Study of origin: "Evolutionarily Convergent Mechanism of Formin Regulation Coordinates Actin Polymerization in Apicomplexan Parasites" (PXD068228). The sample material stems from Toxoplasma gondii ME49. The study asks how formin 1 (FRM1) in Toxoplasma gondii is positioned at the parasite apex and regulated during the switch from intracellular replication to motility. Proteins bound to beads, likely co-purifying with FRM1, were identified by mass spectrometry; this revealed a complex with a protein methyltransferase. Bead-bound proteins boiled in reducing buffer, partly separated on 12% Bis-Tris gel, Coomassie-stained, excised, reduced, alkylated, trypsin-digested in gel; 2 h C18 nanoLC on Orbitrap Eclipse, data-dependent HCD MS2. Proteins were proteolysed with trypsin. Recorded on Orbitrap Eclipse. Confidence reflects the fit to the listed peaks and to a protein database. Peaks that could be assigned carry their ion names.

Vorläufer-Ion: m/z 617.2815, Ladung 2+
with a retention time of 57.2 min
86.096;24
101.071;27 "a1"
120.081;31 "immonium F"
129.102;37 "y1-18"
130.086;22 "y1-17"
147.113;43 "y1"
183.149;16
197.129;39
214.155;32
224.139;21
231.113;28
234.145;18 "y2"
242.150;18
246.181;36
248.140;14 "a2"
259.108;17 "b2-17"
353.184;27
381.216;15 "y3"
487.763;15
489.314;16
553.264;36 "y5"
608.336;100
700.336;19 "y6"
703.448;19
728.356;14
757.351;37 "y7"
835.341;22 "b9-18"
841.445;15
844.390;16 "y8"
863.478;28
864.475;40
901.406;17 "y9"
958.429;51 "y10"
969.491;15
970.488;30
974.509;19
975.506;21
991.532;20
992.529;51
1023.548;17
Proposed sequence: QFGGSGFGDFSK, probability 99%
Calculated mass: 1232.5462 Da | Mass error: +1.8 ppm | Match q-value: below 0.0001 | Protein: Dense granule protein GRA9 (GRA9, A0A125YVM0) | Protein positions: 71-82 | Precursor neutral mass: 1232.548 Da